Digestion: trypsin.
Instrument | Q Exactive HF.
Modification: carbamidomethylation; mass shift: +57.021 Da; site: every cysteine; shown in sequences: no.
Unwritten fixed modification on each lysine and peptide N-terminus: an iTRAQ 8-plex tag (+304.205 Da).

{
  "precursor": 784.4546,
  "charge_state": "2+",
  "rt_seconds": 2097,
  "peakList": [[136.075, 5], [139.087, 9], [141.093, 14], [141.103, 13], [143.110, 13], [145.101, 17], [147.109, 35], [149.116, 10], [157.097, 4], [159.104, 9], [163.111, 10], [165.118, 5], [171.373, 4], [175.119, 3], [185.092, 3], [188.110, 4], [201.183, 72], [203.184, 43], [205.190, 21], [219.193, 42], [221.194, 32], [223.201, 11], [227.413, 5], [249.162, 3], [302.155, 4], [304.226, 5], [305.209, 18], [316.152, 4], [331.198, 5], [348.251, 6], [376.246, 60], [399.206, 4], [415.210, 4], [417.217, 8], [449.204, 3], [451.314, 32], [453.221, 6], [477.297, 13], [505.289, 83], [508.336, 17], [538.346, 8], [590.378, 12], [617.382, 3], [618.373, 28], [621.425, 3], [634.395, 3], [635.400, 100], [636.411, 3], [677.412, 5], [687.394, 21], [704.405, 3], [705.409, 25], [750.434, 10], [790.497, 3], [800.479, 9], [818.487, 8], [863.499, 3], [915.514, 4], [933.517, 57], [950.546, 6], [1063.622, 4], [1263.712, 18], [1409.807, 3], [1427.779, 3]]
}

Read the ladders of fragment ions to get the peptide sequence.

For precursor m/z 784.4546 and charge 2+: neutral mass 1566.895 Da.

y fragments, read from the C-terminus, starting with one water and one proton (19.018):
y1 451.314: +432.296 = K(+304.21)
y2 538.346: +87.032 = S
y3 635.400: +97.054 = P
y4 750.434: +115.034 = D
y5 863.499: +113.065 = L/I
y6 950.546: +87.047 = S
y7 1063.622: +113.076 = L/I
Spacing between the final y ion and MH+: 504.28 = tentatively A + E, after taking off the terminal +304.21, order unknown

Stepping through the b ions from the N-terminus, beginning from a proton (1.007):
b1 376.246: +375.239 = A with the terminal +304.21
b2 505.289: +129.043 = E
b3 618.373: +113.084 = L/I
b4 705.409: +87.036 = S
b5 818.487: +113.078 = L/I
b6 933.517: +115.030 = D
Subtract the last b ion from the whole peptide (MH+, less water): 616.37 = a stretch of undetermined residues

The matching sequence is AEISIDPSK, which has a calculated mass of 1566.908 Da. Caveat: nothing in these steps tells L from I.

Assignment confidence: 99%
What each peak is: 451.314 = y1, 538.346 = y2, 635.400 = y3, 750.434 = y4, 863.499 = y5, 950.546 = y6, 1063.622 = y7, 376.246 = b1, 505.289 = b2, 618.373 = b3, 705.409 = b4, 818.487 = b5, 933.517 = b6, 617.382 = y3-H2O, 687.394 = b4-H2O, 800.479 = b5-H2O, 915.514 = b6-H2O, 348.251 = a1, 477.297 = a2, 590.378 = a3, 677.412 = a4, 790.497 = a5, 157.097 = int. PS-CO, 185.092 = int. PS, 305.209 = intact tag